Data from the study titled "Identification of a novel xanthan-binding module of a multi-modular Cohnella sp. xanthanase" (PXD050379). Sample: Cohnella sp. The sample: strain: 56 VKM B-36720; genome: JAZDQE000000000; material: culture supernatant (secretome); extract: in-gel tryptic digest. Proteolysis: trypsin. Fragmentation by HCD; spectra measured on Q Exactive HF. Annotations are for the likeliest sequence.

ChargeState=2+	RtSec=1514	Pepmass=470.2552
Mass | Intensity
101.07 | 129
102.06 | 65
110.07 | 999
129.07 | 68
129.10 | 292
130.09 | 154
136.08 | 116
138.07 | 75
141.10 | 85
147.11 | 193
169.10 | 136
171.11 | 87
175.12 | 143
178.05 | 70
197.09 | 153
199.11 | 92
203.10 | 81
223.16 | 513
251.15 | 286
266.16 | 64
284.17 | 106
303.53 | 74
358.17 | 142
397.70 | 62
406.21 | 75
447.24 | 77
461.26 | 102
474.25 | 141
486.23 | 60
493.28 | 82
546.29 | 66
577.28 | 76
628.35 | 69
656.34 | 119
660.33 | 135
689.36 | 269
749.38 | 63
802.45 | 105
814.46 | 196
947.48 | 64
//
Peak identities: y_1 +K 147.11; y_2 +H 284.17; y_3 +Y 447.24; y_5 +LE 689.36; y_6 +I 802.45; b_2 +HI 251.15; b_4 +LE 493.28; b_5 +Y 656.34; y_1-18 129.10; y_1-17 130.09; y_2-18 266.16; a_2 223.16; a_5 628.35; prec-18^2 461.26; imm E 102.06; imm H 110.07; imm Y 136.08
Candidate: HILEYHK
Probability: 90%
Runners-up: none
PTMs: none
Theoretical neutral mass: 938.4974 Da
Mass error: -1.7 ppm
Bonds covered: 5 of 6
Measured neutral mass: 938.496 Da
Order taken from the database: L3-E4